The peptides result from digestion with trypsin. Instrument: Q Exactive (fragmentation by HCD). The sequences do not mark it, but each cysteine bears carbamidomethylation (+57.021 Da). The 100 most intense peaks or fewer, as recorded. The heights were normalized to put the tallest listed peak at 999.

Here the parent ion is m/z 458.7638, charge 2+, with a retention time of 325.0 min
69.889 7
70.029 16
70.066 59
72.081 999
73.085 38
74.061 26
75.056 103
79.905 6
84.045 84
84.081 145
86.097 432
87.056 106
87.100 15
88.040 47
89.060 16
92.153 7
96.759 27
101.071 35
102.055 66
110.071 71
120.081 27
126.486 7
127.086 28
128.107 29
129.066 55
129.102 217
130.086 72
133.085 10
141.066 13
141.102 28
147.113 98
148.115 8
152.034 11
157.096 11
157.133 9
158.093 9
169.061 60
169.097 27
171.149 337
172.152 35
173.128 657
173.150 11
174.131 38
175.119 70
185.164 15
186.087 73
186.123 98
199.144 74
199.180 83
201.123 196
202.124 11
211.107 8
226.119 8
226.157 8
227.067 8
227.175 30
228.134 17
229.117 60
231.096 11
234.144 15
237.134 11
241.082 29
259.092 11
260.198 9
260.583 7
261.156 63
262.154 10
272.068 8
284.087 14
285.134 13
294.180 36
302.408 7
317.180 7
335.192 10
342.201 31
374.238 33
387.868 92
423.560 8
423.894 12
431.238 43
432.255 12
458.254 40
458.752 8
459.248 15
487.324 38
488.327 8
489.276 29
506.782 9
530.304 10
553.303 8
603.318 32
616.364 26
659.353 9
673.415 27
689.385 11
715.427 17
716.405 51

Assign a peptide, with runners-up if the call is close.
SILNLNSR [98%]

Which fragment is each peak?
175.119 = y1; 262.154 = y2; 489.276 = y4; 603.318 = y5; 716.405 = y6; 201.123 = b2; 158.093 = y1-NH3; 173.128 = a2; 86.097 = immonium L/I; 87.056 = immonium N; 87.100 = immonium L/I 13C; 174.131 = a2 13C; 202.124 = b2 13C

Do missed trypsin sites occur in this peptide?
It has none.

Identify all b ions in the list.
b2.

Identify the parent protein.
F-actin-capping protein subunit beta (TRIADDRAFT_64014, B3RZI5, Trichoplax adhaerens), residues 262 to 269.